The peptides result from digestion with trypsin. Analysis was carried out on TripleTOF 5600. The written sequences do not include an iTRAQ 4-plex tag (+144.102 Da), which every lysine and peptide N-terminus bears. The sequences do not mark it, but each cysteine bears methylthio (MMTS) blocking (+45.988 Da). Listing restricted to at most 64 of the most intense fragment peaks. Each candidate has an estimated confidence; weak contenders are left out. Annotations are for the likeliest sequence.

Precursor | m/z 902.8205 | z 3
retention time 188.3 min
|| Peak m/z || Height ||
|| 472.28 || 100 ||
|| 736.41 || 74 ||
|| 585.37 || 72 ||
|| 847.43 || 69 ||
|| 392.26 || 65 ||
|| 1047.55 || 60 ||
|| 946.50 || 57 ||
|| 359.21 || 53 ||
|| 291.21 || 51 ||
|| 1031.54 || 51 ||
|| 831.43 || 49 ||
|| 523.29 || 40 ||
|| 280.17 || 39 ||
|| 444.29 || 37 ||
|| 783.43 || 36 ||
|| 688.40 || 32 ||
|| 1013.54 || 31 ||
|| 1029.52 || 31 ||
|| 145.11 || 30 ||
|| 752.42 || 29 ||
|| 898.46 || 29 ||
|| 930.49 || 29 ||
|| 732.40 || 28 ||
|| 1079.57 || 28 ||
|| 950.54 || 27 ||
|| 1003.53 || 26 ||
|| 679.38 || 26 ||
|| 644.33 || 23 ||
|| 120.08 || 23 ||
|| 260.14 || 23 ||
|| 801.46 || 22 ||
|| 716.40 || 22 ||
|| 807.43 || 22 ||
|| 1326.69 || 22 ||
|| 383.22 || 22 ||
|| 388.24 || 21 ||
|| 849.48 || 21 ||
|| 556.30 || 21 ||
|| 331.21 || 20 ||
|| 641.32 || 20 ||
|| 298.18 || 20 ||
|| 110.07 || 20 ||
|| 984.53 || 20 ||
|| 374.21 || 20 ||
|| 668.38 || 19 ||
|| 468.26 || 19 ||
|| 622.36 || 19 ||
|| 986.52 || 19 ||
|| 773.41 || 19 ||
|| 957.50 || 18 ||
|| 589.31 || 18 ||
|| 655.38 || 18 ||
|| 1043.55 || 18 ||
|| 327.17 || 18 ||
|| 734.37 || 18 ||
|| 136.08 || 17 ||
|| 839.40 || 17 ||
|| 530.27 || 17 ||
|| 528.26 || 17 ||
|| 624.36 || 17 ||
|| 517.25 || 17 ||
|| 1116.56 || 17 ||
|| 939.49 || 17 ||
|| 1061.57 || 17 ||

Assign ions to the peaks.
260.14 -> b1, 291.21 -> y1, 331.21 -> a2, 359.21 -> b2, 374.21 -> internal LLM[+15.9949], 392.26 -> y2, 444.29 -> a3, 472.28 -> b3, 523.29 -> y3, 585.37 -> b4, 622.36 -> y4, 679.38 -> y5, 716.40 -> y13-H2O++, 732.40 -> b5, 736.41 -> y6, 783.43 -> y21+++, 847.43 -> b6, 849.48 -> y7, 946.50 -> b7, 950.54 -> y8, 1029.52 -> b8-H2O, 1047.55 -> b8, 1061.57 -> y19++, 1079.57 -> y9, 1326.69 -> b11-H2O

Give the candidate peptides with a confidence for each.
DVLLM[+15.9949]DVTPLSLGIETLGGVMTK [99%]